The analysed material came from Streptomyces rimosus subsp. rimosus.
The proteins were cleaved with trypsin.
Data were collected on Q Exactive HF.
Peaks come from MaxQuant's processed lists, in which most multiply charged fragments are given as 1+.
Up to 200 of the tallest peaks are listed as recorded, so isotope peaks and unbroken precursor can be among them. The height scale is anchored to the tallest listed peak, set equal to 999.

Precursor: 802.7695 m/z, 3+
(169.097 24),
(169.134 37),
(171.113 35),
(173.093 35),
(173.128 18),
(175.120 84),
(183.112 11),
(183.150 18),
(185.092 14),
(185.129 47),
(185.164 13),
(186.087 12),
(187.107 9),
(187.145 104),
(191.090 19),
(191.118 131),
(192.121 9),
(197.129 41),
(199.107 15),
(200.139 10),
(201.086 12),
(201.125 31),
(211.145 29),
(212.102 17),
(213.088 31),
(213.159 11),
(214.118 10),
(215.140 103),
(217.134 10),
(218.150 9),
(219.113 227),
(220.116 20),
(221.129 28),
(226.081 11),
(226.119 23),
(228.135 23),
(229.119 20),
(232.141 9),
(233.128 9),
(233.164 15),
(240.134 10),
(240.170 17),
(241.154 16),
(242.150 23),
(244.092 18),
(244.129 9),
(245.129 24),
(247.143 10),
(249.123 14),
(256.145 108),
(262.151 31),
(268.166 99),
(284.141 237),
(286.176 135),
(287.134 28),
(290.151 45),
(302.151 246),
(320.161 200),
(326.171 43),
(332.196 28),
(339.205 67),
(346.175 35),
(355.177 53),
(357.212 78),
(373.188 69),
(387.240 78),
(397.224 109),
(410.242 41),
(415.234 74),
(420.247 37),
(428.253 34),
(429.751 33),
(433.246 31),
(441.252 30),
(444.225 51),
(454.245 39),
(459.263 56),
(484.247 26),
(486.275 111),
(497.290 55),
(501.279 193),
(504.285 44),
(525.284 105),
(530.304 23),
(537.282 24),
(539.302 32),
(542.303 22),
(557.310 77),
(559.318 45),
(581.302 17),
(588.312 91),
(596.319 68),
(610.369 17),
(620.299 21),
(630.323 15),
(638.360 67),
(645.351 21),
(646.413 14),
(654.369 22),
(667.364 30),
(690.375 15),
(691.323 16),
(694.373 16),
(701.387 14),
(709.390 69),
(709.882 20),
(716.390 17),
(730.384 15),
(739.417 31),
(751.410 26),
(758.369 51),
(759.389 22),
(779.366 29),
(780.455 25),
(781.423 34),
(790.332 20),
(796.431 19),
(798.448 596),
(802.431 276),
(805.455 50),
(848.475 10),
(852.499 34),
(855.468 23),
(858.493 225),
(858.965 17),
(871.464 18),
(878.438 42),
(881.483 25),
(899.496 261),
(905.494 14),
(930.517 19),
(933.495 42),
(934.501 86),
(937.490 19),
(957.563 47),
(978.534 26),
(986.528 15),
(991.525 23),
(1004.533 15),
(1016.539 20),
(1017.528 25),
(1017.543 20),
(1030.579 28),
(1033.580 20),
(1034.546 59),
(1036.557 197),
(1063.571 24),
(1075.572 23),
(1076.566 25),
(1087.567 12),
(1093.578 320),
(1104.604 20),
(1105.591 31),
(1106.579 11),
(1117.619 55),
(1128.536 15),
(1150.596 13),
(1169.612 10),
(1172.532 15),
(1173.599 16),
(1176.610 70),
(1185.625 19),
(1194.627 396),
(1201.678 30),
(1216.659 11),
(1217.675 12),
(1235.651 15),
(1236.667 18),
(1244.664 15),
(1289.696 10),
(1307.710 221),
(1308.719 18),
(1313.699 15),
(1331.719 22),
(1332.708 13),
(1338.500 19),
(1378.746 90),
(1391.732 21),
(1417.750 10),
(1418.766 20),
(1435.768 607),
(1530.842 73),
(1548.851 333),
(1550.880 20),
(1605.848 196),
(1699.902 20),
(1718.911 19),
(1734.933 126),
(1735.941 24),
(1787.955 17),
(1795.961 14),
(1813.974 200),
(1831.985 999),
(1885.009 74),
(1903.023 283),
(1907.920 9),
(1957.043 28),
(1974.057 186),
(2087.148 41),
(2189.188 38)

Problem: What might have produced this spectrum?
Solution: FATLAAPWLGALTGHTPLSPGATR (99%)

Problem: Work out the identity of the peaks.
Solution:
internal AP: 169.097
internal LG: 171.113
internal AT: 173.093
internal LS-CO: 173.128
y1: 175.120
internal LS-H2O: 183.112
internal PL-CO: 183.150
internal SP: 185.092
internal LA: 185.129
internal TL-CO: 187.145
a2: 191.118
a2 M+1: 192.121
internal TL-H2O: 197.129
internal TP: 199.107
internal LS: 201.125
internal PL: 211.145
internal TL: 215.140
b2: 219.113
b2 M+1: 220.116
internal PGA: 226.119
internal AAP: 240.134
internal LGA: 242.150
internal PW-CO: 256.145
internal ATL-H2O: 268.166
internal PW: 284.141
internal ATL: 286.176
b3-H2O: 302.151
b3: 320.161
internal APW: 355.177
internal ATLA: 357.212
internal PWL: 397.224
b4-H2O: 415.234
b4: 433.246
internal PWLG: 454.245
b5-H2O: 486.275
y5: 501.279
b5: 504.285
internal PWLGA: 525.284
b6-H2O: 557.310
y6: 588.312
y13-H2O 2+: 645.351
y15-H2O 2+: 709.390
y15-NH3 2+: 709.882
y8-NH3: 781.423
y8: 798.448
y17-H2O 2+: 858.965
y9-H2O: 881.483
y9: 899.496
y20-H2O 2+: 978.534
y10: 1036.557
y11-H2O: 1075.572
y11-H2O M+1: 1076.566
y11: 1093.578
y12-H2O: 1176.610
y12: 1194.627
y13-H2O: 1289.696
y13: 1307.710
y13 M+1: 1308.719
y14: 1378.746
y15-H2O: 1417.750
y15: 1435.768
y16-H2O: 1530.842
y16: 1548.851
y17: 1734.933
y17 M+1: 1735.941
y18-H2O: 1813.974
y18: 1831.985
y19-H2O: 1885.009
y19: 1903.023
y20-NH3: 1957.043
y20: 1974.057
y21: 2087.148

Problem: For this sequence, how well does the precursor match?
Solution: Using the theoretical m/z of 802.7691, one obtains an error of +0.5 ppm.

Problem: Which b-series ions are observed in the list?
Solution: b2, b3, b4 and b5.

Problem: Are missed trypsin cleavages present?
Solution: It has none.

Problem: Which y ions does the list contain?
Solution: y1, y5, y6, y8, y9, y10, y11, y12, y13, y14, y15, y16, y17, y18, y19, y20 and y21.